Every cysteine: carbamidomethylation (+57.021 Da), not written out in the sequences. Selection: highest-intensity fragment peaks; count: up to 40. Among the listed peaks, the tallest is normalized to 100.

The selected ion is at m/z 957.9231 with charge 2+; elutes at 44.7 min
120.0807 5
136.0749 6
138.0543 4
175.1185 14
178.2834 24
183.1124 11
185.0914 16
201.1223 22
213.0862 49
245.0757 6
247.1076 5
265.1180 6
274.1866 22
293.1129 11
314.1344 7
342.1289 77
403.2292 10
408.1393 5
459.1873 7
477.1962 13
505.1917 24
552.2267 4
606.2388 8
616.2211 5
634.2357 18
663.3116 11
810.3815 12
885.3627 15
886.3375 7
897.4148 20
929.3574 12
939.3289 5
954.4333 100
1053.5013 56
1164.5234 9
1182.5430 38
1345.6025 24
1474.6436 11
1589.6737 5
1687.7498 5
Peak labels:
175.1185,y1
274.1866,y2
403.2292,y3
663.3116,y5
810.3815,y6
897.4148,y7
954.4333,y8
1053.5013,y9
1182.5430,y10
1345.6025,y11
1474.6436,y12
1589.6737,y13
1164.5234,y10-H2O
552.2267,b5-H2O
201.1223,a2
185.0914,internal-PD-CO
213.0862,internal-PD
245.0757,internal-DE
265.1180,internal-EY-CO
293.1129,internal-EY
342.1289,internal-PDE
408.1393,internal-DEY
505.1917,internal-PDEY
634.2357,internal-PDEYE
120.0807,imm F
136.0749,imm Y
Ranking:
- EVPDEYEVGSFMEEVR (99%)
PTMs: none; Calculated mass: 1913.8353 Da; Error: -1.9 ppm; Explained intensity: 82%; Cleavages seen: 12 of 15; Stretches of unproven order: E1-P3, M12-E13

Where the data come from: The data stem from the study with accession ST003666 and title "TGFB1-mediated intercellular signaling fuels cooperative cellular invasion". The sample comes from Homo sapiens. Conditioned media from leader and follower cultures; label-free LC-MS/MS proteomics on Orbitrap Fusion Lumos, searched against human UniProtKB/Swiss-Prot. Sample conditions: material: conditioned medium; strain: follower subpopulation. Digestion enzyme: trypsin. Fragmentation: HCD; instrument: Thermo Orbitrap Fusion Lumos Tribrid.